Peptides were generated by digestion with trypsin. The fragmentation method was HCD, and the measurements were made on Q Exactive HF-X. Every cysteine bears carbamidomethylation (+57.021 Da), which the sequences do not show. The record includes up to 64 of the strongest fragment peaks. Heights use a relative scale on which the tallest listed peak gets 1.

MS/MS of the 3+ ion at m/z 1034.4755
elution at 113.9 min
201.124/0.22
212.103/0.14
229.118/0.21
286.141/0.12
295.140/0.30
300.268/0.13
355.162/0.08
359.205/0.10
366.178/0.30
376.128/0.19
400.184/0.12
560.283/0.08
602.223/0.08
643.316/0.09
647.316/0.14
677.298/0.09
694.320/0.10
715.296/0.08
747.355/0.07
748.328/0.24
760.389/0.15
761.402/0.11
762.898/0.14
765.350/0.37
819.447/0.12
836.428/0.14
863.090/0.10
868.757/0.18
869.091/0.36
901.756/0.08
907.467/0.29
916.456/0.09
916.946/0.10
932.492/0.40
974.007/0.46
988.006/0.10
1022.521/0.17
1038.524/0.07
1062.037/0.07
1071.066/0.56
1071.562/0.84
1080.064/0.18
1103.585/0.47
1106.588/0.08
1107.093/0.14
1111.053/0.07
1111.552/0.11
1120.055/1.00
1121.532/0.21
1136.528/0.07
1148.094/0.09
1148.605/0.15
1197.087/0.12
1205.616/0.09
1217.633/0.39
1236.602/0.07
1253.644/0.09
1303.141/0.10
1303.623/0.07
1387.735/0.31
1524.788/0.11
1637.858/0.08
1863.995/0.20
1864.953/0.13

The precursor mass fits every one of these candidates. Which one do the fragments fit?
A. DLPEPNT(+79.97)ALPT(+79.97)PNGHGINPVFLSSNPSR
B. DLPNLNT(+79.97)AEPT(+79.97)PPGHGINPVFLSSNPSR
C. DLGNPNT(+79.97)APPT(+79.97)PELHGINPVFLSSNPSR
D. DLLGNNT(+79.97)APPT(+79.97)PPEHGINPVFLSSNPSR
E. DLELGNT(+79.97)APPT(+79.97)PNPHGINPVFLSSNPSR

Answer C: DLGNPNT(+79.97)APPT(+79.97)PELHGINPVFLSSNPSR. Match counts for b and y ions: 11 for A, 11 for B, 18 for C, 11 for D and 11 for E.

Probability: 0.99
What each peak is:
y3 359.205
y5 560.283
y6 647.316
y7 760.389
y8 907.467
y10 1103.585
y11 1217.633
y13 1387.735
y14 1524.788
y14++ 762.898
y15 1637.858
y15++ 819.447
y17 1863.995
y17++ 932.492
y20++ 1120.055
b2 229.118
b3 286.141
b4 400.184
y18-H3PO4++ 974.007
y19-H3PO4++ 1022.521
y20-H3PO4++ 1071.066
y20-H2O++ 1111.053
y20-NH3++ 1111.552
y21-H3PO4++ 1106.588
y22-H3PO4++ 1197.087
b7-H3PO4 694.320
b8-H3PO4 765.350
a2 201.124
internal NP 212.103
internal PPT(+79.97) 376.128
internal PPT(+79.97)PE 602.223
y20-H3PO4++ iso1 1071.562
y21-H3PO4++ iso1 1107.093